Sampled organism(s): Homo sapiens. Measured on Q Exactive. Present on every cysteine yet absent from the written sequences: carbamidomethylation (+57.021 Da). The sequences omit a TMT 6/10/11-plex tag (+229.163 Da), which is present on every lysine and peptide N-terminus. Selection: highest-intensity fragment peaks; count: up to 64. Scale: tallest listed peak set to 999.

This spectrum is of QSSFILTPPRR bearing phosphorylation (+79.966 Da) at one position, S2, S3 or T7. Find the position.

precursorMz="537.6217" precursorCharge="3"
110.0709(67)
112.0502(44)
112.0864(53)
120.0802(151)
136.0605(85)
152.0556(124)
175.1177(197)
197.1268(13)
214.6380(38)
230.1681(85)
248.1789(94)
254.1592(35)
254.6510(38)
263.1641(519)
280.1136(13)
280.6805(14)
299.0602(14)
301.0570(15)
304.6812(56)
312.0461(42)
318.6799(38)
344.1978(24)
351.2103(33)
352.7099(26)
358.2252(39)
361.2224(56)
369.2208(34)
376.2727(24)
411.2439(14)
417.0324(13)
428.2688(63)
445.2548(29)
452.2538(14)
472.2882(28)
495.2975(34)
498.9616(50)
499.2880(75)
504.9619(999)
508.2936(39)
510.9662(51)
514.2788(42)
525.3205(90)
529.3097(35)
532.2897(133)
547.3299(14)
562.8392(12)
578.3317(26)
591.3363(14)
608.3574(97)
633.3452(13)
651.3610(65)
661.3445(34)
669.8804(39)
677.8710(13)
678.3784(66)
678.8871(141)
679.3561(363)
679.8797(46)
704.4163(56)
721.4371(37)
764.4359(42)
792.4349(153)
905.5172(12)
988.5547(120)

The modification must be on T7, not on S3, to fit b(3) at 532.2897, b(4) at 679.3561 and b(5) at 792.4349. Checked against b(3) at 532.2897, b(4) at 679.3561 and b(5) at 792.4349: T7 fits, no fit for S2. T7 carries the modification: QSSFILT(+79.97)PPRR.

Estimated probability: 99%
Annotation: 175.1177 (y(1)) | 428.2688 (y(3)) | 214.6380 (y(3)^2) | 525.3205 (y(4)) | 263.1641 (y(4)^2) | 358.2252 (b(1)) | 445.2548 (b(2)) | 532.2897 (b(3)) | 679.3561 (b(4)) | 792.4349 (b(5)) | 905.5172 (b(6)) | 411.2439 (y(3)-17) | 508.2936 (y(4)-17) | 254.6510 (y(4)-17^2) | 608.3574 (y(5)-98) | 304.6812 (y(5)-98^2) | 721.4371 (y(6)-98) | 361.2224 (y(6)-98^2) | 578.3317 (y(10)-98^2) | 514.2788 (b(3)-18) | 661.3445 (b(4)-18) | 988.5547 (b(7)-98) | 669.8804 (b(10)-98^2) | 651.3610 (a(4)) | 764.4359 (a(5)) | 504.9619 (prec-98^3) | 254.1592 (PR internal) | 351.2103 (PPR internal) | 112.0864 (Imm-R-17) | 120.0802 (Imm-F) | 230.1681 (cleaved tag)